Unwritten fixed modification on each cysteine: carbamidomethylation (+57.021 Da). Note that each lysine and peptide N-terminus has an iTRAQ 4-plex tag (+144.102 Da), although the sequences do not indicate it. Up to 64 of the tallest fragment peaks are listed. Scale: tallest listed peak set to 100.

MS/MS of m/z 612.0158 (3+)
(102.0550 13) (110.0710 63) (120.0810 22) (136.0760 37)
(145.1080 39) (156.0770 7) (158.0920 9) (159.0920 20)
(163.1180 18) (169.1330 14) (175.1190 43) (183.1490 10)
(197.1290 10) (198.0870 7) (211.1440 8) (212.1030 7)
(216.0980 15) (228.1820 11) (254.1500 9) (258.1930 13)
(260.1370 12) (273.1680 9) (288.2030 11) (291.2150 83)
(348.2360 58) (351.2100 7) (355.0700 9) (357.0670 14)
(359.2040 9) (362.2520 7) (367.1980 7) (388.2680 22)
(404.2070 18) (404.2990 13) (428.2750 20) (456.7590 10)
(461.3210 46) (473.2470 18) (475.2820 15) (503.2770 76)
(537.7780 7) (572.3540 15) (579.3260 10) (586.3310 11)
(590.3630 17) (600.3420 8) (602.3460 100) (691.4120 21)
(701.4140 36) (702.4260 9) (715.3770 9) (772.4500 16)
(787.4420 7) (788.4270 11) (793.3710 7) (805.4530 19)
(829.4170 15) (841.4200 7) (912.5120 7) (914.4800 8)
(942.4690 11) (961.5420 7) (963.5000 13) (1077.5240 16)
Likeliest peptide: AMGVVVATGVNTEIGK - 99%
Modified residues: only the fixed ones
Share of listed intensity explained: 51%
Backbone bonds with an ion: 12 of 15
Protein: Sarcoplasmic/endoplasmic reticulum calcium ATPase 2 (Atp2a2, O55143)
Position in protein: 219-234
Neutral mass: 1833.026 Da
Fragment assignments: Imm-E = 102.06, cleaved tag = 145.11, int NT-H2O = 198.09, int NT = 216.10, y1 = 291.22, y2 = 348.24, b3 = 404.21, y3 = 461.32, a4 = 475.28, b4 = 503.28, y4-H2O = 572.35, y4 = 590.36, b5 = 602.35, y5 = 691.41, b6 = 701.41, b7 = 772.45, y6-H2O = 787.44, y6-NH3 = 788.43, y6 = 805.45, b9-H2O = 912.51, y8 = 961.54

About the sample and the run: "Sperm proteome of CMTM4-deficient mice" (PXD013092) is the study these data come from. organism=Mus musculus. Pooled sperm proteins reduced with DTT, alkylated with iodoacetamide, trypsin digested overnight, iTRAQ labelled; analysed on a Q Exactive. Sample details: material: sperm; itraq mix: Cmtm4 knockout and wild type. The digestion used trypsin. The instrument was Q Exactive.